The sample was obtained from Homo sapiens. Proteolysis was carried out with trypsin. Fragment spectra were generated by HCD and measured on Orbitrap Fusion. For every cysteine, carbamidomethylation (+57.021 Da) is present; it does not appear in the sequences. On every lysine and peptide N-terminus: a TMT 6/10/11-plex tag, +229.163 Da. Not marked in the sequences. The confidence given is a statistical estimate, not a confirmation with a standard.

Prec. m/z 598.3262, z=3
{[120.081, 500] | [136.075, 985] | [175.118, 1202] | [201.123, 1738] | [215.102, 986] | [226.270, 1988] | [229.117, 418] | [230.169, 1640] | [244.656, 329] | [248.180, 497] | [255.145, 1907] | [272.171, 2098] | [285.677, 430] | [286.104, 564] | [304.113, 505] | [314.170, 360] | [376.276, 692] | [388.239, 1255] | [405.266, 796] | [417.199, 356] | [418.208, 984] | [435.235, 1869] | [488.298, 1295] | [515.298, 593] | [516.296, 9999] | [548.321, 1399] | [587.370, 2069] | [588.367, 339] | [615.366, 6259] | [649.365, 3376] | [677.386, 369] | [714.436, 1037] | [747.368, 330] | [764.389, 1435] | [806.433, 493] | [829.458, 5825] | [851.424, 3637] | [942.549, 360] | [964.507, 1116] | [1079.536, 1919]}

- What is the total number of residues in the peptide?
  Residues: 14.

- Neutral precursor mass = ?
  Evaluating 3 × (m/z − 1.00728) gives 1791.957 Da.

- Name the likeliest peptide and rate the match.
  TGQVVDISDTIYPR, probability 99%

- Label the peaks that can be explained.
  {"175.118": "y1", "272.171": "y2", "435.235": "y3", "548.321": "y4", "649.365": "y5", "764.389": "y6", "851.424": "y7", "964.507": "y8", "1079.536": "y9", "388.239": "b2", "516.296": "b3", "615.366": "b4", "714.436": "b5", "829.458": "b6", "942.549": "b7", "255.145": "y2-NH3", "418.208": "y3-NH3", "747.368": "y6-NH3", "488.298": "a3", "587.370": "a4", "201.123": "int IS", "215.102": "int VD", "229.117": "int DI", "286.104": "int SDT-H2O", "304.113": "int SDT", "314.170": "int VVD", "417.199": "int ISDT", "136.075": "imm. Y", "230.169": "whole tag"}

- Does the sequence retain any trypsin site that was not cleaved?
  No missed cleavages.

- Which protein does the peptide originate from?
  E3 ubiquitin-protein ligase XIAP (XIAP, P98170), residues 143 to 156.